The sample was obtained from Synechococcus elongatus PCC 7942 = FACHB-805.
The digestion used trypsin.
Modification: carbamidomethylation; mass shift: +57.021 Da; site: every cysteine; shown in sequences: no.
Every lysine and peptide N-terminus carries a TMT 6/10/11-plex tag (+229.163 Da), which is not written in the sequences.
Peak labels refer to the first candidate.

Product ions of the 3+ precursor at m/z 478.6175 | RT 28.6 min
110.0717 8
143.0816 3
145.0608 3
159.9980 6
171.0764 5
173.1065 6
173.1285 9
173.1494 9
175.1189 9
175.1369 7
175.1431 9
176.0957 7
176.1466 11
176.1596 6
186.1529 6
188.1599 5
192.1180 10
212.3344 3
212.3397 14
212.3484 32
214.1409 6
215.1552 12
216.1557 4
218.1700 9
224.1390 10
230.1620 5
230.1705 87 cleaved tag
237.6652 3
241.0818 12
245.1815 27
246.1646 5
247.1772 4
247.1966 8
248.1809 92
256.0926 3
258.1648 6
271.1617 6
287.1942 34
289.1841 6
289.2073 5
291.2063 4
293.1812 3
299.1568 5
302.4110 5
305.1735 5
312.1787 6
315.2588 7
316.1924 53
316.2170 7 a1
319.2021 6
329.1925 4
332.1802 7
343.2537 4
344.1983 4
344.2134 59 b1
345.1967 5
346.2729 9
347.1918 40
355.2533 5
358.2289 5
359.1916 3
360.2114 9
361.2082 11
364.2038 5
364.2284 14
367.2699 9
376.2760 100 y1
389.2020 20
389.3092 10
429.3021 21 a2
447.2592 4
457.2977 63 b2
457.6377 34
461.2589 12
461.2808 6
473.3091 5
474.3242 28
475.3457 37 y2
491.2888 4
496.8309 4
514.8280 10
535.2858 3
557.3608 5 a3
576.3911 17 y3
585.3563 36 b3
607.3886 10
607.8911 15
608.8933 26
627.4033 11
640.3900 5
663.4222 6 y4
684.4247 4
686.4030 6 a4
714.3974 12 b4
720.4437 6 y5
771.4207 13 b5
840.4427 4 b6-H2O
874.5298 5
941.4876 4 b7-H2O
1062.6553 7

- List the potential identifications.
  1) NIQEGSTVK [0.99]

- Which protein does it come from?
  ATP synthase subunit alpha (atpA, Q31RF1), residues 82 to 90 (other genes whose proteins hold it: 1).